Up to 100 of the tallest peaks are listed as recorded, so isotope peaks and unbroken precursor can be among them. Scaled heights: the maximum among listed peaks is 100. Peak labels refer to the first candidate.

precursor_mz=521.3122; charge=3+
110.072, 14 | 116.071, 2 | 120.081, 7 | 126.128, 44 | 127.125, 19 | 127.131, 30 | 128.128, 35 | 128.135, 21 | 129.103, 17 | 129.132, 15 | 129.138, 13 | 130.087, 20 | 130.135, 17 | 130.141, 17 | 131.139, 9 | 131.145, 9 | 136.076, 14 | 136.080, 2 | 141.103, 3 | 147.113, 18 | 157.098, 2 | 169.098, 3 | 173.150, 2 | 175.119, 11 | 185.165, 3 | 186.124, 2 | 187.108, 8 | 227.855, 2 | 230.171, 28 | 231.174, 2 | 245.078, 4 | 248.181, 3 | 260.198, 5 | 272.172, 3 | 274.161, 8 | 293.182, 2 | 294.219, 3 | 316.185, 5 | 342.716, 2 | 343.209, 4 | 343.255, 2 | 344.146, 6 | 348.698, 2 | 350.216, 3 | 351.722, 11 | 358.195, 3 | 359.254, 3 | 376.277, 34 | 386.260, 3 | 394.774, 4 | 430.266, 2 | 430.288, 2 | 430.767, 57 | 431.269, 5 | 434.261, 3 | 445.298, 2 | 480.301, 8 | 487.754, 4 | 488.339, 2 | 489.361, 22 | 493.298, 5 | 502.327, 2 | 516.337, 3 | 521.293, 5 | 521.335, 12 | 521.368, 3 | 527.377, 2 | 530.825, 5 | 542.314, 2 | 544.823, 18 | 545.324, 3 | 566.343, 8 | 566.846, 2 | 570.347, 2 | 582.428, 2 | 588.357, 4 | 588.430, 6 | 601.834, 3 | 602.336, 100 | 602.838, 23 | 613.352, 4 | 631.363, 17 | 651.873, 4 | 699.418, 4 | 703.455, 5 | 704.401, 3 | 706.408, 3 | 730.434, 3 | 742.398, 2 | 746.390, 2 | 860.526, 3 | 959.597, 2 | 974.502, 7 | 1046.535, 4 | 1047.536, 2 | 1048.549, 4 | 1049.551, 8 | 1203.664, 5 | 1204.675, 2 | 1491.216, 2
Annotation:
126.13 → reporter ion
127.13 → reporter ion
127.13 → reporter ion
128.13 → reporter ion
128.14 → reporter ion
129.13 → reporter ion
129.14 → reporter ion
130.14 → reporter ion
130.14 → reporter ion
131.14 → reporter ion
131.15 → reporter ion
230.17 → tag ion
231.17 → tag ion isotope
316.19 → b4 2+
359.25 → y1-NH3
376.28 → y1
445.30 → b2
487.75 → b7 2+
488.34 → a3
489.36 → y2
516.34 → b3
588.43 → y3
613.35 → b4-H2O
631.36 → b4
703.46 → y4
730.43 → b5
974.50 → b7
Assignment: K[+229.1629]SADVEDVIK[+229.1629] [moderate, 80%]; [+229.1629]-KSADVEDVIK[+229.1629] [very weak, 15%]
The doubt is over which residue is modified.
Precursor neutral mass: 1560.915 Da

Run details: The sample analysed here came from Drosophila melanogaster. Conditions of this sample: extract: iPOND streptavidin pull-down of EdU-labelled nascent chromatin; multiplexed conditions: EdU pulse and thymidine chase replicates. Proteolytic enzyme: trypsin. Fragmentation = HCD.